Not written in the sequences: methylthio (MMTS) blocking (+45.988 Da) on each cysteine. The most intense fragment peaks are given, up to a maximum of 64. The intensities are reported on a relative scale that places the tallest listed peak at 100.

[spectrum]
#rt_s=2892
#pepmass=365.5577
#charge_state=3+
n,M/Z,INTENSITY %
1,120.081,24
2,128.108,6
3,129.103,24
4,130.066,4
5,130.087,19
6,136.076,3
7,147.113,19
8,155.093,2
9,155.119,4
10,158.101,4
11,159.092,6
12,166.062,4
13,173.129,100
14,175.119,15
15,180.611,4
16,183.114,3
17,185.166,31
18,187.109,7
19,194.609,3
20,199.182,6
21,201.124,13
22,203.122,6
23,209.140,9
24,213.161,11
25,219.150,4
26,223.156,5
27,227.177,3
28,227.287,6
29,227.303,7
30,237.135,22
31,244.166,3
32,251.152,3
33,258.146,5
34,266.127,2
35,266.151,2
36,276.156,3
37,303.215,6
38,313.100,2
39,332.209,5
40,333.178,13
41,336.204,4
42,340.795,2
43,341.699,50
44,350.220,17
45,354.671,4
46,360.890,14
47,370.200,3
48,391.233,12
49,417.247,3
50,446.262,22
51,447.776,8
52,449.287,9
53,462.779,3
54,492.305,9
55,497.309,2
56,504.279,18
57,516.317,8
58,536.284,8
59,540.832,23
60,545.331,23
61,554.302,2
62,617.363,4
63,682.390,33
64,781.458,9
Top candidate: TVLVHVIGEK
How sure: 99%
Molecular formula: C50H87N13O14
Calculated monoisotopic mass: 1093.6495 Da
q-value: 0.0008
Observed mass: 1093.651 Da
Residues whose order the peaks leave open: none
Fragment assignments:
173.129: a2
341.699: y6++
682.390: y6
185.166: VL-CO internal
129.103: y1-H2O
545.331: y5
446.262: y4
237.135: VH internal
130.087: y1-NH3
147.113: y1
350.220: LVH internal
201.124: b2
333.178: y3
391.233: y7++
213.161: VL internal
209.140: VH-CO internal
781.458: y7
449.287: VLVH internal
447.776: y8++
258.146: y2-H2O
336.204: VHV internal
183.114: b2-H2O
276.156: y2
497.309: y9++

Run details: The sample originates from Arabidopsis thaliana. The sample: strain: Col-0; material: seedlings, 7-day-old; extract: streptavidin pull-down of biotinylated proteins, on-bead trypsin digest. The proteins had been digested by trypsin. These are HCD spectra acquired on Orbitrap Exploris 480.